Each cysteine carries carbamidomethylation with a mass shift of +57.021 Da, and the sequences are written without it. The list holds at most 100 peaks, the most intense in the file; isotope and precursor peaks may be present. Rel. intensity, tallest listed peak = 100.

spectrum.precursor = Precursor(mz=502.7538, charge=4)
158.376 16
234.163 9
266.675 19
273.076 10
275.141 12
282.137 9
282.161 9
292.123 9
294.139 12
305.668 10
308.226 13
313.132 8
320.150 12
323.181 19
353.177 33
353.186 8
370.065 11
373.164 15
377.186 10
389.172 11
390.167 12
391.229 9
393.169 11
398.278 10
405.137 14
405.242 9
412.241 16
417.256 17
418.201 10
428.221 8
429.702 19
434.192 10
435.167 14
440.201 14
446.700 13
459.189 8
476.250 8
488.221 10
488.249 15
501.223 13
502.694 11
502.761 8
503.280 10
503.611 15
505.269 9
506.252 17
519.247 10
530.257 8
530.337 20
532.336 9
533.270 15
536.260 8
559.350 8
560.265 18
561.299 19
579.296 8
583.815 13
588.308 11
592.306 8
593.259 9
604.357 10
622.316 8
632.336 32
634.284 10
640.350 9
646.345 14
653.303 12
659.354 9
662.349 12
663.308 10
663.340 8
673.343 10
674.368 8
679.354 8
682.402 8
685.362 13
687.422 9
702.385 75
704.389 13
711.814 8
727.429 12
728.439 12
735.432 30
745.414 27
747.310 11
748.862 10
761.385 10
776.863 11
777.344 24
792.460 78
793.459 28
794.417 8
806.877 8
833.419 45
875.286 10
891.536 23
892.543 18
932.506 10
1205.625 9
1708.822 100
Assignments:
m/z 417.256: y3
m/z 530.337: y4
m/z 323.181: y5²⁺
m/z 702.385: y6
m/z 833.419: y7
m/z 932.506: y8
m/z 748.862: y13²⁺
m/z 1708.822: y15
m/z 640.350: b6
m/z 588.308: b11²⁺
m/z 685.362: y6-NH3
m/z 530.257: b10-NH3²⁺
m/z 579.296: b11-H2O²⁺
Leading candidate: VTVPDKYTGDVMGDLNKR (prob. 90%)
PTMs: none | Formula: C86H142N24O29S | Intensity explained: 23% | Backbone bonds with an ion: 9 of 17 | Observed mass: 2006.986 Da | Stretches of unproven order: V1-V3, P4-D5, Y7-D10, N16-R18

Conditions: Digestion: trypsin.